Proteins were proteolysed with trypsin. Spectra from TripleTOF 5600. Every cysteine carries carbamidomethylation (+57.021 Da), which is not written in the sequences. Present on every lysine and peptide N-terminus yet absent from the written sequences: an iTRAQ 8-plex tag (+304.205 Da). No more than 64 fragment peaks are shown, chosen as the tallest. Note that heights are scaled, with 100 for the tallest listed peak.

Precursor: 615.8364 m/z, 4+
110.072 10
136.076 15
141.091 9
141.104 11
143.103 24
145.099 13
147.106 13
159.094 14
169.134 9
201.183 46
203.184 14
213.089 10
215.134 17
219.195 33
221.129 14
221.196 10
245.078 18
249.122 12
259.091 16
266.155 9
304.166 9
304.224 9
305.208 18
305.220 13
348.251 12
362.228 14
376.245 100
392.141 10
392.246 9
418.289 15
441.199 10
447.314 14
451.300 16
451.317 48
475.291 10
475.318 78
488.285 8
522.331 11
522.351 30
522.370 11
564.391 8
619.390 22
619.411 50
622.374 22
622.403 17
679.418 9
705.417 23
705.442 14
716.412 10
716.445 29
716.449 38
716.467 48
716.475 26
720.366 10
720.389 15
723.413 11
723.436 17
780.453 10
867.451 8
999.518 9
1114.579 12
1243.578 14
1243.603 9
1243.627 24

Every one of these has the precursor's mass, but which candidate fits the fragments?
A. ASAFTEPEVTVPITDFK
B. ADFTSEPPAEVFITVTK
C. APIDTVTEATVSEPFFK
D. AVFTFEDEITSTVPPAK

It's D: AVFTFEDEITSTVPPAK.

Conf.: 99%
What each peak is:
* 451.317 = y1+
* 522.351 = y2+
* 619.411 = y3+
* 716.467 = y4+
* 376.245 = b1+
* 475.318 = b2+
* 723.436 = b4+
* 1114.579 = b7+
* 1243.603 = b8+
* 705.417 = b4-H2O+
* 348.251 = a1+